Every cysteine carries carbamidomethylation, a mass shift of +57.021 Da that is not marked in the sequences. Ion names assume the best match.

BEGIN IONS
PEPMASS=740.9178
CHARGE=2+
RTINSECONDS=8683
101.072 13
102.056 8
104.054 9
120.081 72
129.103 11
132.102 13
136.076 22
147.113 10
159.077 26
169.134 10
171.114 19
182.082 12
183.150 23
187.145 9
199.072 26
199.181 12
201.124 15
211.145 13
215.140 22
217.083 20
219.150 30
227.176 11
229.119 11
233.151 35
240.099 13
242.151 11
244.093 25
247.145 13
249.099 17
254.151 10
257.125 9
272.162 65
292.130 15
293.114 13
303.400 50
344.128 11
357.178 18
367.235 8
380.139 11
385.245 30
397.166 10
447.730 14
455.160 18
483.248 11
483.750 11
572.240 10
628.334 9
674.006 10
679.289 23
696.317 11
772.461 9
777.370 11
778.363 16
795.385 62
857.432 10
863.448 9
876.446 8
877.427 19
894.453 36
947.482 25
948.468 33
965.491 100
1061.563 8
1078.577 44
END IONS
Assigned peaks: a1 101.072, M immonium 104.054, y1 132.102, GT internal 159.077, VA internal 171.114, II-CO internal 199.181, y2-H2O 215.140, II internal 227.176, y2 233.151, b2-NH3 249.099, y3-H2O 272.162, b3-NH3 380.139, y4-H2O 385.245, b3 397.166, b8^2 447.730, b9^2 483.248, b9^2+i 483.750, b6-NH3 679.289, b6 696.317, b7-H2O 777.370, b7-NH3 778.363, b7 795.385, b8-H2O 876.446, b8-NH3 877.427, b8 894.453, b9-H2O 947.482, b9-NH3 948.468, b9 965.491, b10 1078.577
Leading candidate: QHMLADVVAIIGTL, 0.99
Modified residues: none | Formula: C66H113N17O19S | Cleavages seen: 8 of 13 | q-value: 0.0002 | Source protein: Complex I-49kD (ND-49, Q9V4E0) | Position in protein: 446-459 | Protein's organism: Drosophila melanogaster | Precursor neutral mass: 1479.821 Da

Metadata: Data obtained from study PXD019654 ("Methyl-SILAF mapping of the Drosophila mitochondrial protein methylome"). Sample: Drosophila melanogaster. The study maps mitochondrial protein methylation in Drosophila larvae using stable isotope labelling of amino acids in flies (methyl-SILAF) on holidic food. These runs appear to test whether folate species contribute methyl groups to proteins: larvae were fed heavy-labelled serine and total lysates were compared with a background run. Larvae grown on holidic food with light or isotope-labelled serine; total larval proteins reduced, alkylated, trypsin-digested, desalted on C18; LC-MS/MS on Q Exactive HF. Cleaved with trypsin. Ions fragmented via HCD.